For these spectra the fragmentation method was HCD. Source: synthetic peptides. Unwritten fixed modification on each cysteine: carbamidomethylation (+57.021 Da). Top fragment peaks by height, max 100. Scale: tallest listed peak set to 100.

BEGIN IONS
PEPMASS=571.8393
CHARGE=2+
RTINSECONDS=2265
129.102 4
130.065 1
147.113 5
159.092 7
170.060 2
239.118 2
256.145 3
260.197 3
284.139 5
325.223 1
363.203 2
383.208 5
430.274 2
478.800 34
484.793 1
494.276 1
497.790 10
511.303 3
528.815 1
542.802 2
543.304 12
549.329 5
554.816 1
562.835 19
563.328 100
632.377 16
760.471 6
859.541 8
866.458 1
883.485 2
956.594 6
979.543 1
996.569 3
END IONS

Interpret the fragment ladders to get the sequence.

The neutral mass calculated from the precursor m/z 571.8393 and charge 2+ is 1141.664 Da.

y series, C-terminal residue first, counted from water plus a proton (19.018):
y1 147.113: +128.095 = K
y2 260.197: +113.084 = L/I
y? 632.377: +372.180 = residues not identified by this step
y? 760.471: +128.094 = K
y? 859.541: +99.070 = V
y? 956.594: +97.053 = P
From the end of the y ladder to the whole peptide (MH+): 186.08 = W

b-ion series, N-terminus onward, starting at 1.007 (a proton):
b2 284.139: +283.132 = a mass that would fit P + W
b3 383.208: +99.069 = V
b4 511.303: +128.095 = K
b? 883.485: +372.182 = residues not identified by this step
b? 996.569: +113.084 = L/I
Delta mass, final b ion to full peptide (MH+ minus water): 128.09 = K

These singly charged ions give only part of the sequence: WPVK{372.182}LK. Read L as L or I.

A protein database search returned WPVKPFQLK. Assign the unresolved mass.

372.182 = PFQ (calculated 372.180)
Calculated mass 1141.665 Da; observed 1141.664 Da.

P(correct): 0.99
Fragment matches: 129.10 y(1)-18, 147.11 y(1), 159.09 imm. W, 256.15 a(2), 260.20 y(2), 284.14 b(2), 325.22 int. PVK, 383.21 b(3), 430.27 y(7)(2+), 478.80 y(8)(2+), 494.28 b(4)-17, 511.30 b(4), 562.84 precursor-18(2+), 563.33 precursor-17(2+), 632.38 y(5), 760.47 y(6), 859.54 y(7), 866.46 b(7)-17, 883.49 b(7), 956.59 y(8), 979.54 b(8)-17, 996.57 b(8)